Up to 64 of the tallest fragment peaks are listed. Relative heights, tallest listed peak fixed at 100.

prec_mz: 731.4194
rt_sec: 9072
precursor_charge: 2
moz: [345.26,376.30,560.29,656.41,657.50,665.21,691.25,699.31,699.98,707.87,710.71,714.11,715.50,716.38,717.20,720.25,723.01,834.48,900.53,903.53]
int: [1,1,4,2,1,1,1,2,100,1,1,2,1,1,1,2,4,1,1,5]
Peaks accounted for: nothing assigned
Plausible peptides: {"(+229.16)-DLSLLQIQM(+15.99)R": 0.60}

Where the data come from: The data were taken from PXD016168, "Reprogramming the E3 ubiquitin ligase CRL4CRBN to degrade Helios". Origin (species): Homo sapiens. Experimental condition: run type: fraction series; strain: Jurkat; material: cells; health: T-cell acute lymphoblastic leukemia cell line; time: 4 hours; tmt channels: vehicle (DMSO) x3, ALV1 1 µM, ALV2 1 µM; fraction: 10. The protease here was trypsin. Precursors were fragmented using CID; instrument: Orbitrap Fusion Lumos. Fragments were measured at unit resolution, so match them within 0.5 m/z.